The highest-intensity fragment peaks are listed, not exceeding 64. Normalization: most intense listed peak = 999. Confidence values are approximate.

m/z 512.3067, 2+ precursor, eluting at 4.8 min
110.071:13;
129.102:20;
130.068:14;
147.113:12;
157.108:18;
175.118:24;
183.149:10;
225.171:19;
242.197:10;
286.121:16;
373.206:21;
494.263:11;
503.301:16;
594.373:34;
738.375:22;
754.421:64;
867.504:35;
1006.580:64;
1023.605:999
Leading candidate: RIPINPASR [probable, 90%]
Modifications: none
Formula: C44H78N16O12
Calculated monoisotopic mass: 1022.5985 Da
Cleavages seen: 4 of 8
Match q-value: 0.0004
Precursor neutral mass: 1022.599 Da
Marked peaks:
110.071:13 "?";
129.102:20 "?";
130.068:14 "?";
147.113:12 "?";
157.108:18 "y1-H2O";
175.118:24 "y1";
183.149:10 "?";
225.171:19 "?";
242.197:10 "a2";
286.121:16 "?";
373.206:21 "?";
494.263:11 "?";
503.301:16 "prec-H2O^2";
594.373:34 "b5";
738.375:22 "?";
754.421:64 "y7";
867.504:35 "y8";
1006.580:64 "?";
1023.605:999 "prec"

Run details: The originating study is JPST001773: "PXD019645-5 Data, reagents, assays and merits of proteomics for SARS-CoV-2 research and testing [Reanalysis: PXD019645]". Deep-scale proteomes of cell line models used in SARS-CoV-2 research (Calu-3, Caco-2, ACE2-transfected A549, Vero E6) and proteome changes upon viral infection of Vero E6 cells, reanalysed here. Digestion enzyme: trypsin. The mass spectrometer was Orbitrap Fusion Lumos.